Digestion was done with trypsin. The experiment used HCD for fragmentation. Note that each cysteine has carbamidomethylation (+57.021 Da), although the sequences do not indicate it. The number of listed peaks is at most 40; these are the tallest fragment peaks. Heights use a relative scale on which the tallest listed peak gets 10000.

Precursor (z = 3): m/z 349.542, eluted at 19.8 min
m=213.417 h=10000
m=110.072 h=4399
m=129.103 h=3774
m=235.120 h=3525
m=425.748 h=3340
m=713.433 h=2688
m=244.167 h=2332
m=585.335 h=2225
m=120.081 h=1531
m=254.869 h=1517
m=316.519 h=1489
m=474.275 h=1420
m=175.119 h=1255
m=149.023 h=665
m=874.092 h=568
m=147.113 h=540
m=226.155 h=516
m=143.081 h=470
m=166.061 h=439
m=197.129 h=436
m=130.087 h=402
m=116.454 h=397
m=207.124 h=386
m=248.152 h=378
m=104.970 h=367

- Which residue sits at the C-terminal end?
  Lysine [K].

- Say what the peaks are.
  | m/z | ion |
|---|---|
| 147.11 | y1 +K |
| 244.17 | y2 +P |
| 585.34 | y5 +LNN |
| 713.43 | y6 +K |
| 425.75 | y7^2 +H |
| 474.28 | y8^2 +P |
| 316.52 | y8^3 |
| 197.13 | b2 +VP |
| 129.10 | y1-H2O |
| 130.09 | y1-NH3 |
| 226.16 | y2-H2O |
| 110.07 | immonium H |

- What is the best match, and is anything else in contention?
  1. VPHKLNNPK 99%